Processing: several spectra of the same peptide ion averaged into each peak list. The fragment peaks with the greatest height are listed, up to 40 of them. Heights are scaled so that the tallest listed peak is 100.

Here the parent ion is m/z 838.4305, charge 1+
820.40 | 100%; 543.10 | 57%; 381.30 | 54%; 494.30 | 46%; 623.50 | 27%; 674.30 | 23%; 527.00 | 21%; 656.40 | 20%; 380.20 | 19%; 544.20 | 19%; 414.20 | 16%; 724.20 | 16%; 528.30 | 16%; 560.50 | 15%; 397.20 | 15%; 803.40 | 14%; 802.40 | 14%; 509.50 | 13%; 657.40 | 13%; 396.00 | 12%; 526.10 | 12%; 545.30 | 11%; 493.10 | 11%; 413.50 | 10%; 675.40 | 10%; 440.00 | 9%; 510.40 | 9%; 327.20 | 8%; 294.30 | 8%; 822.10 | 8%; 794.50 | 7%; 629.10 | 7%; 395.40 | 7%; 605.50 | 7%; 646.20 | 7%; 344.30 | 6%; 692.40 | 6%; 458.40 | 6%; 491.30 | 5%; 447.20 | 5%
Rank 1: NTEISFK
Certainty: 0.99
Chemical formula: C37H59N9O13 | Cleavages seen: 5 of 6 | Residues whose order the peaks leave open: N1-T2
Annotated peaks:
ion	m/z
y2	294.30
y3	381.30
y4	494.30
y5	623.50
b6	692.40
b6-H2O	674.30
precursor-H2O	820.40
b6-H2O iso1	675.40

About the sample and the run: Material from Homo sapiens was analysed. The spectra were recorded with CID fragmentation. Expect fragment mass errors of up to 0.5 m/z.